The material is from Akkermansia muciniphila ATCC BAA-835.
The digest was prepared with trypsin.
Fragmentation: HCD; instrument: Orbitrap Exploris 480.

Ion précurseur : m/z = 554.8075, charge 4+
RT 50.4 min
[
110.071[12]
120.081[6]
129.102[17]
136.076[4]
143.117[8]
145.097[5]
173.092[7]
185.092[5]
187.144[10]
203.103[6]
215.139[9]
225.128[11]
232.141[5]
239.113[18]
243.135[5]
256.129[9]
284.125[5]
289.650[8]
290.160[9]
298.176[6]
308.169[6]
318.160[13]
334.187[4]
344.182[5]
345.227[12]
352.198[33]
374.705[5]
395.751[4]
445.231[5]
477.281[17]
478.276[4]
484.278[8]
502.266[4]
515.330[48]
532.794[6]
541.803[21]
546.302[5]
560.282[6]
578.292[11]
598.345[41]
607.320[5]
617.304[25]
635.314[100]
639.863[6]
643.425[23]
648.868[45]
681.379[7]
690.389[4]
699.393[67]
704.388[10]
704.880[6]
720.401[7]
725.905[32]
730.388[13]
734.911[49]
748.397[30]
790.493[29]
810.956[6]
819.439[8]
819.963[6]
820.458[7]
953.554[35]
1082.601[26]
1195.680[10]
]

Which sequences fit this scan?
HTLPEGLATTLEYFKGILGR (prob. 0.99)

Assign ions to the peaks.
y2 at 232.141, y3 at 345.227, y5 at 515.330, y6 at 643.425, y7 at 790.493, y7^2 at 395.751, y8 at 953.554, y8^2 at 477.281, y9 at 1082.601, y9^2 at 541.803, y10 at 1195.680, y10^2 at 598.345, y11^2 at 648.868, y12^2 at 699.393, y13^2 at 734.911, y15^2 at 819.963, b2 at 239.113, b3 at 352.198, b4^2 at 225.128, b5 at 578.292, b5^2 at 289.650, b6 at 635.314, b6^2 at 318.160, b7 at 748.397, b7^2 at 374.705, b8 at 819.439, y9-H2O^2 at 532.794, y11-H2O^2 at 639.863, y12-H2O^2 at 690.389, y13-H2O^2 at 725.905, y15-H2O^2 at 810.956, b3-H2O at 334.187, b5-H2O at 560.282, b6-H2O at 617.304, b7-H2O at 730.388, b10-H2O^2 at 502.266, a6 at 607.320, a7 at 720.401, internal AT-CO at 145.097, internal AT at 173.092, internal TT-H2O at 185.092, internal TL-CO at 187.144, internal TT at 203.103, internal TL at 215.139, internal LE at 243.135, internal PEG at 284.125, internal TLE at 344.182, internal TTLE at 445.231, Imm-H at 110.071, Imm-F at 120.081, Imm-Y at 136.076, y15^2+i at 820.458

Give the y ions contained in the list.
y2, y3, y5, y6, y7, y8, y9, y10, y11, y12, y13 and y15.

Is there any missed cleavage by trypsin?
Yes; the enzyme missed 1, after K15.

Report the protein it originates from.
NAD-dependent epimerase/dehydratase (Amuc_0029, B2UL87), residues 289 to 308.